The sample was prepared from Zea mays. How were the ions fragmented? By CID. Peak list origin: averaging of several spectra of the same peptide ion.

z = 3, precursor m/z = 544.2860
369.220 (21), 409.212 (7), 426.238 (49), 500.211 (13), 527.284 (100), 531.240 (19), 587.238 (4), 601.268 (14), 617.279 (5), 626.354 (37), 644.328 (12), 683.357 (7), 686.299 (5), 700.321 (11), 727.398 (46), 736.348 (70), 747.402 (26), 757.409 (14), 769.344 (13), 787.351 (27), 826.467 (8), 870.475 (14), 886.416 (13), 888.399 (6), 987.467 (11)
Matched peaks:
369.22,y3 +PPR
426.24,y4 +G
527.28,y5 +T
626.35,y6 +V
727.40,y7 +T
826.47,y8 +V
617.28,b5
409.21,y4-NH3
700.32,b6-H2O
787.35,b7-H2O
886.42,b8-H2O
987.47,b9-H2O
ID: VTWTETSVTVTGPPR (99%)
Modifications: none
Formula: C72H115N19O24
Calculated monoisotopic mass: 1629.8362 Da
Cleavages seen: 7 of 14
Residues the ladder does not order: V1-E5, T6-S7, P13-R15